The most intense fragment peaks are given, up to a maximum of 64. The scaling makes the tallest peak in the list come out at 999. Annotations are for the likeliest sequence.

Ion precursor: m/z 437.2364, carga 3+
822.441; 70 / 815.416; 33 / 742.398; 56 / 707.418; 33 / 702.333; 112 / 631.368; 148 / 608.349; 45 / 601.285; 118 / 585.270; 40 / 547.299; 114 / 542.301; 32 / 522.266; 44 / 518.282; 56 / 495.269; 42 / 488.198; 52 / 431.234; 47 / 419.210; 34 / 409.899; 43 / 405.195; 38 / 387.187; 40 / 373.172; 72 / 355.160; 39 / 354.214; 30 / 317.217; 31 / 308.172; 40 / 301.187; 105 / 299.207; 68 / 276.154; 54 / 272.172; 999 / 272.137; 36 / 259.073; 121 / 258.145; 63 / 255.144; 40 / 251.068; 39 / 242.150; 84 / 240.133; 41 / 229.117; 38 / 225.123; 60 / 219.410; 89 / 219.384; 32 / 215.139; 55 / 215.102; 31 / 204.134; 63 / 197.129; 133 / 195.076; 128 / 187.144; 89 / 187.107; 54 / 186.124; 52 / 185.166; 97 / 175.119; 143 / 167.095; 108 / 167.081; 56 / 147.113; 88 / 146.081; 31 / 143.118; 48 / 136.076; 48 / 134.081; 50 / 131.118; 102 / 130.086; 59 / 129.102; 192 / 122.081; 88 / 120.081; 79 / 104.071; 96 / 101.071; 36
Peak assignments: 101.071 [a1]; 129.102 [y1-H2O]; 130.086 [y1-NH3]; 147.113 [y1]; 186.124 [y2-H2O]; 187.107 [y2-NH3]; 204.134 [y2]; 259.073 [b2-NH3]; 301.187 [y3]; 354.214 [y6 2+]; 431.234 [parent-H2O 3+]; 495.269 [y4]; 585.270 [b5-H2O]; 608.349 [y5]; 707.418 [y6]; 822.441 [y7]
Best candidate: QM(ox)VIDVLH(cam)PGK, 0.90
Modifications: oxidation on M2 and carbamidomethylation on H8; Theoretical neutral mass: 1308.6860 Da; Precursor error: +1.0 ppm; Matched intensity: 21%; Precursor neutral mass: 1308.687 Da

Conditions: Material from Homo sapiens was analysed. Conditions of this sample: material: CD4+ T helper cells (TH0 culture); treatment: UV crosslinking; extract: oligo-dT RNA interactome capture eluate, RNase treated. Digestion protease: trypsin. Fragmentation by HCD; spectra measured on Q Exactive HF.